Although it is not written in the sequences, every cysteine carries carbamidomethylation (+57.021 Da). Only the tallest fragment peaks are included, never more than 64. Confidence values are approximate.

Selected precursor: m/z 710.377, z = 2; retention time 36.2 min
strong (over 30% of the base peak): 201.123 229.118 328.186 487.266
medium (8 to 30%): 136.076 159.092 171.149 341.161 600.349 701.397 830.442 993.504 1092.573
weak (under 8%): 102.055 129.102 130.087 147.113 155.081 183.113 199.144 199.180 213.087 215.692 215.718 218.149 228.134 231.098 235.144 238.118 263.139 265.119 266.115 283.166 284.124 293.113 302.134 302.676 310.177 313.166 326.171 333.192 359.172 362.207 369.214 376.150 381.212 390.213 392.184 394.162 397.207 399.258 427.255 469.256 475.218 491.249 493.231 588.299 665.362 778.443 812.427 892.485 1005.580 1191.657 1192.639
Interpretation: VEVVYETLPGWK, probability 99%
PTMs: none
Elemental formula: C68H102N14O19
Calculated mass: 1418.7446 Da
Cleavages seen: 10 of 11
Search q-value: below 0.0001
Taxon: Echinococcus multilocularis
Neutral mass: 1418.739 Da
Order taken from the database: V1-E2
Fragment annotation: [(147.11, "y1 +K"), (333.19, "y2 +W"), (390.21, "y3 +G"), (487.27, "y4 +P"), (600.35, "y5 +L"), (701.40, "y6 +T"), (830.44, "y7 +E"), (993.50, "y8 +Y"), (1092.57, "y9 +V"), (229.12, "b2 +VE"), (328.19, "b3 +V"), (427.26, "b4 +V"), (129.10, "y1-H2O"), (130.09, "y1-NH3"), (469.26, "y4-H2O"), (812.43, "y7-H2O"), (310.18, "b3-H2O"), (201.12, "a2"), (399.26, "a4"), (155.08, "internal PG"), (171.15, "internal VV-CO"), (199.14, "internal VV"), (235.14, "internal VY-CO"), (263.14, "internal VY"), (265.12, "internal YE-CO"), (293.11, "internal YE"), (341.16, "internal PGW"), (362.21, "internal VVY"), (369.21, "internal TLPG"), (376.15, "internal YET-H2O"), (392.18, "internal VYE"), (394.16, "internal YET"), (491.25, "internal EVVY"), (493.23, "internal VYET"), (102.06, "immonium E"), (136.08, "immonium Y"), (159.09, "immonium W")]
Likely co-fragmented peptide: ETAIINLGNIYAK (2+, m/z 710.40): y2 218.15, b2 231.10, b3 302.13, y3 381.21, y6 665.36, y7 778.44, y8 892.49

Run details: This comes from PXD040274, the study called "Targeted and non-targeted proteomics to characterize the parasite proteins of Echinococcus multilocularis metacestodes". The sample analysed here came from Echinococcus multilocularis. Recorded for this sample: material: metacestode vesicle tissue; method: nanoLC C18, Q Exactive, data-dependent label-free. The protease used was trypsin. Fragmentation technique: HCD.